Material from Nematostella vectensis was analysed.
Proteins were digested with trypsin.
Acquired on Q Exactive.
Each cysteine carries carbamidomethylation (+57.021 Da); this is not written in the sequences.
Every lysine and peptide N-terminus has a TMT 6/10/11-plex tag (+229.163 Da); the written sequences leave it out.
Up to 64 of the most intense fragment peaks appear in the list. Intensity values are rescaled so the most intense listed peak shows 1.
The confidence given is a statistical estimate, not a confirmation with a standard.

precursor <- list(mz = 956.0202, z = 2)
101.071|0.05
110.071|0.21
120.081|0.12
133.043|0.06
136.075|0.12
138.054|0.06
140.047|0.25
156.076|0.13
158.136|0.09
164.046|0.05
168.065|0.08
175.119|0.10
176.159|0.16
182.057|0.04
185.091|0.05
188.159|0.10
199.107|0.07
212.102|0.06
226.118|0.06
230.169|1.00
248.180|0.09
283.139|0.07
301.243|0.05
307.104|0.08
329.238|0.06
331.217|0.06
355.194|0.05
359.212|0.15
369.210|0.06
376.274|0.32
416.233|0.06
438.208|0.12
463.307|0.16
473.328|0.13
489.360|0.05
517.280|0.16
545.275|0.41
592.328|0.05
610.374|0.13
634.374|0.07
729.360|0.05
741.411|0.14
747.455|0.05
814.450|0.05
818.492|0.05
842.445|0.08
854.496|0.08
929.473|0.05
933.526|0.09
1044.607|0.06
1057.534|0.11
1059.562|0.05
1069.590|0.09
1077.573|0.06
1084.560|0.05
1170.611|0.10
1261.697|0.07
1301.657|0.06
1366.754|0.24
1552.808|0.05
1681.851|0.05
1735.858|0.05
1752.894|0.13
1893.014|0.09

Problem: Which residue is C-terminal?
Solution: Lysine (K)

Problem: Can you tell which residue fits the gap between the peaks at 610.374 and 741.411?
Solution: Subtraction gives 131.037, which matches the residue mass of methionine (M) (131.040).

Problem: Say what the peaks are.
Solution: 101.071 is immonium Q, 120.081 is immonium F, 230.169 is whole tag, 331.217 is a1, 359.212 is b1, 376.274 is y1, 416.233 is b2, 463.307 is y2, 517.280 is a3, 545.275 is b3, 610.374 is y3, 729.360 is b5, 741.411 is y4, 814.450 is a6, 842.445 is b6, 854.496 is y5, 929.473 is b7, 1057.534 is b8, 1069.590 is y7, 1170.611 is b9, 1301.657 is b10, 1366.754 is y10, 1552.808 is y12

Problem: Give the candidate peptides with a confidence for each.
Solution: EGEPSLSQLMFSK (99%)

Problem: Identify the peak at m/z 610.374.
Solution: It is y3 at m/z 610.374: the last 3 residues (FSK), charge 1+.

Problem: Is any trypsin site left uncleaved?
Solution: Missed sites: 0.